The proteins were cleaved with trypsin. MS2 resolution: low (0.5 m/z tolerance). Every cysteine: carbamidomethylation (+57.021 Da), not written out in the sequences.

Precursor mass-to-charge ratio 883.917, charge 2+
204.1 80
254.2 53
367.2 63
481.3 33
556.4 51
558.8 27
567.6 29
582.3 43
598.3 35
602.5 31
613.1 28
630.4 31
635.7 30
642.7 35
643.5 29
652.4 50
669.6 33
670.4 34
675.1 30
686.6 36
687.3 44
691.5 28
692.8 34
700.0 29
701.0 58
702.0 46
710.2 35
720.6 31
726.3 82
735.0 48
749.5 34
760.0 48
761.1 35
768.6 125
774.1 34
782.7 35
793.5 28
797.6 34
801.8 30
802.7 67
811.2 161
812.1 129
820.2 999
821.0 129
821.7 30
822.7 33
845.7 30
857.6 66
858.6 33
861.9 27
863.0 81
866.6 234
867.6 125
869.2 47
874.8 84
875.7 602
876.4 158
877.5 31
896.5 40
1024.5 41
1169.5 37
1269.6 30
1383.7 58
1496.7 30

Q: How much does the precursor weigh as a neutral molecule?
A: M = (m/z − 1.00728) × 2 = 1765.819 Da.

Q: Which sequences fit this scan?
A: NRGNRGSGGGQGSTNYGK
Conf.: secure, 99%

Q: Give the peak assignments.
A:
| m/z | ion |
|---|---|
| 811.2 | b17++ |
| 874.8 | prec-H2O++ |
| 726.3 | y7 |
| 204.1 | y2 |
| 367.2 | y3 |
| 1383.7 | b15-NH3 |
| 254.2 | b2-NH3 |
| 652.4 | y6-NH3 |
| 582.3 | y5 |
| 1024.5 | b11-NH3 |
| 896.5 | b10-NH3 |
| 1169.5 | y13 |
| 598.3 | b5 |
| 481.3 | y4 |
| 1496.7 | y16 |
| 1269.6 | b14-NH3 |

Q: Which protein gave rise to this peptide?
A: Heterogeneous nuclear ribonucleoprotein A/B (Hnrnpab, Q99020), residues 254 to 271.

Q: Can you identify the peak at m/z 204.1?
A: The annotation at m/z 204.1 is y2, which stands for the last 2 residues (GK), charge 1+.